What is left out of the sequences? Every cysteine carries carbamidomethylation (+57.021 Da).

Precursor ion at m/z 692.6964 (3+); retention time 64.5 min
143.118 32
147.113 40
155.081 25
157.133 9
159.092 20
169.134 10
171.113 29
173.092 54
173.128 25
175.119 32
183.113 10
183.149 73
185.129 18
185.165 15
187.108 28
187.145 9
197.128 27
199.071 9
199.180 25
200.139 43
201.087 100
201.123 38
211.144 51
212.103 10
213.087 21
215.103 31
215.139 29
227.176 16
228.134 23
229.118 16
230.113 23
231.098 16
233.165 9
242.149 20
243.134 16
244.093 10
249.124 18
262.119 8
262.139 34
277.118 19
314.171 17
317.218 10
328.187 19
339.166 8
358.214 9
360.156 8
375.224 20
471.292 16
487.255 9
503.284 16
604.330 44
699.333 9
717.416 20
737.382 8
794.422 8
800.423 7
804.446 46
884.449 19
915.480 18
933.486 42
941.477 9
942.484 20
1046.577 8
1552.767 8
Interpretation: AELPIFETELESLTQLDK
Match confidence: 99%
Calculated monoisotopic mass: 2075.0674 Da
Error: -0.0 ppm
Explained intensity: 34%
Cleavages seen: 13 of 17
Protein: Fructosamine kinase (VSAL_I1385, B6EKI4)
Protein's organism: Aliivibrio salmonicida
Marked peaks:
143.118 32 ?
147.113 40 y1
155.081 25 ?
157.133 9 ?
159.092 20 ?
169.134 10 ?
171.113 29 ?
173.092 54 a2
173.128 25 ?
175.119 32 ?
183.113 10 ?
183.149 73 ?
185.129 18 ?
185.165 15 ?
187.108 28 ?
187.145 9 ?
197.128 27 ?
199.071 9 ?
199.180 25 ?
200.139 43 ?
201.087 100 b2
201.123 38 ?
211.144 51 ?
212.103 10 ?
213.087 21 ?
215.103 31 ?
215.139 29 ?
227.176 16 ?
228.134 23 ?
229.118 16 ?
230.113 23 ?
231.098 16 ?
233.165 9 ?
242.149 20 ?
243.134 16 ?
244.093 10 ?
249.124 18 ?
262.119 8 ?
262.139 34 y2
277.118 19 ?
314.171 17 b3
317.218 10 ?
328.187 19 ?
339.166 8 ?
358.214 9 internal-PIF
360.156 8 ?
375.224 20 y3
471.292 16 ?
487.255 9 internal-PIFE
503.284 16 y4
604.330 44 y5
699.333 9 ?
717.416 20 y6
737.382 8 ?
794.422 8 ?
800.423 7 b7
804.446 46 y7
884.449 19 ?
915.480 18 y8-18
933.486 42 y8
941.477 9 ?
942.484 20 ?
1046.577 8 y9
1552.767 8 y13

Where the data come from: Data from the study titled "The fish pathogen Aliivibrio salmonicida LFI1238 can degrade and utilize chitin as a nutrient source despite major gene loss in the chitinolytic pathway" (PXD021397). This sample is of Aliivibrio salmonicida LFI1238 origin. Experimental condition: strain: LFI1238; medium: minimal medium with 1% beta-chitin as sole carbon source; time: mid-exponential phase. Protease for the digest: trypsin. Instrument: Q Exactive, HCD.